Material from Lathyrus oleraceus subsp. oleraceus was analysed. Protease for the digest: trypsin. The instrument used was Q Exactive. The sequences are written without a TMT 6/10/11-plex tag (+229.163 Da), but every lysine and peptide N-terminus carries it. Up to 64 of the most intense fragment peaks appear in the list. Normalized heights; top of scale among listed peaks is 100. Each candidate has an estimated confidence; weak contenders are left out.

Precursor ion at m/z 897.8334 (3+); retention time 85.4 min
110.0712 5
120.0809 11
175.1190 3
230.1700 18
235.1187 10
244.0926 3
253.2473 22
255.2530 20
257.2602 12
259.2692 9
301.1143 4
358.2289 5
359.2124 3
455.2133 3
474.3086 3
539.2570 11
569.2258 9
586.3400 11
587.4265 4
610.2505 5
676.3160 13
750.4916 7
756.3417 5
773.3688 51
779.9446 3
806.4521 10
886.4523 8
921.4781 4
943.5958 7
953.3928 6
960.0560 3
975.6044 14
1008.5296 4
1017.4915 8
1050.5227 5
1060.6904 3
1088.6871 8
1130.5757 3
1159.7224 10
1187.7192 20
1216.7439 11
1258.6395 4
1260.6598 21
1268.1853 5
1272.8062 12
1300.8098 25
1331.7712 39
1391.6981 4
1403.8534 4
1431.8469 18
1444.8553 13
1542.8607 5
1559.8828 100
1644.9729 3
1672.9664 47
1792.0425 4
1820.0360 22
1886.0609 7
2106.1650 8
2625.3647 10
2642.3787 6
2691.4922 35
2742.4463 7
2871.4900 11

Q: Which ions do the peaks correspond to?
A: 120.0809: immonium F, 175.1190: y1+, 230.1700: cleaved tag, 358.2289: b1+, 455.2133: int PIED, 586.3400: b3+, 806.4521: y7+, 921.4781: y8+, 943.5958: b4+, 1050.5227: y9+, 1159.7224: a6+, 1187.7192: b6+, 1260.6598: y11+, 1272.8062: a7+, 1300.8098: b7+, 1391.6981: y12+, 1403.8534: a8+, 1431.8469: b8+, 1886.0609: b12+, 2106.1650: y16+, 2691.4922: p+

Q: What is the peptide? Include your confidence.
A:
- QLDKPFLMPIEDVFSIQGR [99%]

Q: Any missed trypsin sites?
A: No.

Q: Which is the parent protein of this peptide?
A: Elongation factor Tu (KIW84_032255, A0A9D4XX16, Pisum sativum), residues 265 to 283; number of other genes with the same peptide: 1.